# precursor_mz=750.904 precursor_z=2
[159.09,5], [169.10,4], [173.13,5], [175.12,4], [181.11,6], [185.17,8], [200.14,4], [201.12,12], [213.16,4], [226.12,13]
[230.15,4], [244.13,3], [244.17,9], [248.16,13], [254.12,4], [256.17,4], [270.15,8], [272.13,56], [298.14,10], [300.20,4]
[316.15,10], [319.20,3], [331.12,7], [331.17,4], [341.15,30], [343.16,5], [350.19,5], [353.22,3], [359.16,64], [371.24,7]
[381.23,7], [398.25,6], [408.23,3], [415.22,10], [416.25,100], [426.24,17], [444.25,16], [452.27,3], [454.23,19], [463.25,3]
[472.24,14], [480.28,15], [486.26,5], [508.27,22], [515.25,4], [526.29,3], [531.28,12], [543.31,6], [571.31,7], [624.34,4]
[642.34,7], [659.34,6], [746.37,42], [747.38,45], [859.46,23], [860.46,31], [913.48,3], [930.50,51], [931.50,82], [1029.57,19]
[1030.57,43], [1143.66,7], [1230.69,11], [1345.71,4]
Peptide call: K(fo)DSLVAISQDPATK - strong
Modified residues: formylation on K1 | Monoisotopic mass: 1499.7831 Da | Precursor neutral mass: 1499.793 Da | Order not fixed by the main ion series: K1-D2, T13-K14
What each peak is: y4+ = 416.25, b3+ = 359.16, b2+ = 272.13, y9+ = 930.50, y7+ = 746.37, b3-H2O+ = 341.15, y8+ = 859.46, y10+ = 1029.57, b4-H2O+ = 454.23, a4+ = 444.25, b4+ = 472.24, y2+ = 248.16, int(SL) = 201.12, y5+ = 531.28, int(DSL-H2O) = 298.14, int(DSL) = 316.15, int(DSLV) = 415.22, int(PAT) = 270.15, int(LV-CO) = 185.17, b5+ = 571.31, y4-H2O+ = 398.25, y6+ = 659.34, int(SL-CO) = 173.13, int(PA) = 169.10, int(LV) = 213.16, b2-H2O+ = 254.12, b6-H2O+ = 624.34, y2-H2O+ = 230.15, y3+ = 319.20, a2+ = 244.13

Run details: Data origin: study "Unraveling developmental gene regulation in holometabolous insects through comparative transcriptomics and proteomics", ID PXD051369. The biological source of the sample is Bombyx mori. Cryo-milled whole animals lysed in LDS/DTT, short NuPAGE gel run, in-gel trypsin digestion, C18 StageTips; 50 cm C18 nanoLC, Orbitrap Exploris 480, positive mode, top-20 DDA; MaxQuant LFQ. Recorded for this sample: material: whole animal; time: egg, freshly laid (white); stage: egg. Digest: trypsin. Instrument = Orbitrap Exploris 480; fragmentation = HCD.